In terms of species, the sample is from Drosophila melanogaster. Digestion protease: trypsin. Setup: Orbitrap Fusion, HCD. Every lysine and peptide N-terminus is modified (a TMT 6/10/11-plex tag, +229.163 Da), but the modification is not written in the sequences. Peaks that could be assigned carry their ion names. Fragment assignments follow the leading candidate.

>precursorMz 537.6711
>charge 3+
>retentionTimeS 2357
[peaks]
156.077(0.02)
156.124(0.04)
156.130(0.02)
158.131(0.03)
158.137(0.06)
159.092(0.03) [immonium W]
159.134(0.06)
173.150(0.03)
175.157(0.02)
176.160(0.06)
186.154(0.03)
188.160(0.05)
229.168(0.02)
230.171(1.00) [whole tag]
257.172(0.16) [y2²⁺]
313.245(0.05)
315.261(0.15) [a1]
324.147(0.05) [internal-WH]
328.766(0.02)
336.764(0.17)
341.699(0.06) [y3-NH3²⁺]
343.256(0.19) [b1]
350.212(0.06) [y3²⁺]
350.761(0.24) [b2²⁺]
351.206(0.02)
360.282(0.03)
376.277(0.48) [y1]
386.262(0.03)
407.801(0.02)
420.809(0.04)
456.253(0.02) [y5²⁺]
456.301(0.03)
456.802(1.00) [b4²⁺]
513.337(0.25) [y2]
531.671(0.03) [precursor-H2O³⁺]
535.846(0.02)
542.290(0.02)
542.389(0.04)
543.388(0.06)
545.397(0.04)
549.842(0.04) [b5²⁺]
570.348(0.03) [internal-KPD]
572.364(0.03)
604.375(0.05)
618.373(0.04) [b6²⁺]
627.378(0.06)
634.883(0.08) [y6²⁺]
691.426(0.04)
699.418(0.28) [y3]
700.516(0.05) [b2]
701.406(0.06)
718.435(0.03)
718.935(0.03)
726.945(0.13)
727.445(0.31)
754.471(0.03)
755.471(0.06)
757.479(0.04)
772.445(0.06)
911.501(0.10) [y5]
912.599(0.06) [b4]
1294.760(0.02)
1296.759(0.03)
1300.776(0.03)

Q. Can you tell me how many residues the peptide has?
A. Length: 7 residues.

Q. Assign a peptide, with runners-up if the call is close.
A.
#1 IKPDWHK 98%

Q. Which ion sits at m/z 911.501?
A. The identity of the m/z 911.501 peak is y5: the last 5 residues (PDWHK), charge 1+.

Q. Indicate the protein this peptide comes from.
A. Thioredoxin reductase 1, mitochondrial (Trxr1, P91938), residues 197 to 203.